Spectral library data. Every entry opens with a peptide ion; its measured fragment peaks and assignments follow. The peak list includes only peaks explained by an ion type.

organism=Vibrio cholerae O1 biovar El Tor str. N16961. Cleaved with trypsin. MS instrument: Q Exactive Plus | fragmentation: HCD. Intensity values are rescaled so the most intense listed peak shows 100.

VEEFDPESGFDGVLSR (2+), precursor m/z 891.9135
102.055|3.8 = imm E
120.080|9.8 = imm F
175.119|6.2 = y1
201.122|19.9 = a2
227.102|4.6 = PE internal
229.117|33.8 = b2
262.150|5.7 = y2
263.102|3.1 = FD internal
358.159|20.6 = b3
374.133|11.3 = EFD-H2O internal
375.234|5.9 = y3
392.143|5.9 = EFD internal
521.183|3.8 = EEFD internal
531.323|22.7 = y5
582.285|11.3 = y11²⁺
620.252|6.2 = b5
646.352|5.0 = y6
793.420|4.5 = y7
850.438|14.6 = y8
937.470|20.6 = y9
1066.508|7.0 = y10
1163.565|100.0 = y11
1278.592|17.0 = y12
1425.665|7.2 = y13
1554.699|3.6 = y14
Match confidence: firm

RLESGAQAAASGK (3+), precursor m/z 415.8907
101.071|24.5 = imm Q
102.055|8.8 = imm E
115.086|7.5 = AA-CO internal
129.065|8.4 = GA internal
129.102|51.5 = y1-H2O
130.086|14.5 = y1-NH3
143.081|6.6 = AA internal
147.112|20.2 = y1
186.123|6.9 = y2-H2O
204.134|22.6 = y2
291.165|37.3 = y3
307.665|12.6 = b6²⁺
362.202|30.6 = y4
399.236|7.9 = b3
407.213|5.6 = b8²⁺
433.239|41.0 = y5
468.258|7.2 = b4-H2O
486.265|8.1 = b4
504.276|55.3 = y6
525.276|9.0 = b5-H2O
543.287|100.0 = b5
586.329|32.2 = a6
614.322|61.8 = b6
615.311|38.7 = y7-NH3
632.341|12.8 = y7
714.385|9.5 = a7
742.383|28.3 = b7
Match confidence: firm

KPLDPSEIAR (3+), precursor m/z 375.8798
102.055|58.3 = imm E
158.092|16.9 = y1-NH3
175.118|100.0 = y1
183.148|26.0 = PL-CO internal
211.142|14.2 = PL internal
229.131|18.3 = y2-NH3
246.155|53.9 = y2
326.170|31.8 = PLD internal
339.237|13.3 = b3
359.238|92.9 = y3
436.256|16.4 = b4-H2O
437.234|15.5 = b4-NH3
454.264|92.4 = b4
470.270|31.0 = y4-H2O
488.281|81.4 = y4
575.314|23.9 = y5
620.336|21.4 = b6-H2O
638.342|17.4 = b6
654.351|12.3 = y6-H2O
767.389|15.9 = b7
Match confidence: firm

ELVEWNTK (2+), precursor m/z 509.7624
102.055|12.3 = a1
129.102|49.3 = y1-H2O
130.086|19.7 = y1-NH3
147.112|44.7 = y1
159.090|22.2 = imm W
201.122|67.4 = VE-CO internal
215.138|68.8 = a2
225.122|12.0 = b2-H2O
229.117|24.9 = VE internal
243.133|19.1 = b2
248.159|13.7 = y2
362.202|26.8 = y3
548.280|58.2 = y4
659.311|30.4 = y5-H2O
677.323|100.0 = y5
776.390|51.3 = y6
Match confidence: firm

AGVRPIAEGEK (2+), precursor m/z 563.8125
101.071|8.3 = a2
102.055|26.5 = imm E
129.102|96.2 = y1-H2O
130.086|60.6 = y1-NH3
147.112|100.0 = y1
258.144|25.5 = y2-H2O
333.176|39.2 = y3
384.233|14.1 = b4
665.405|22.0 = b7
743.387|24.5 = y7
766.456|8.8 = a8
794.446|39.8 = b8
851.469|47.8 = b9
952.515|34.1 = a10
980.510|73.9 = b10
Match confidence: firm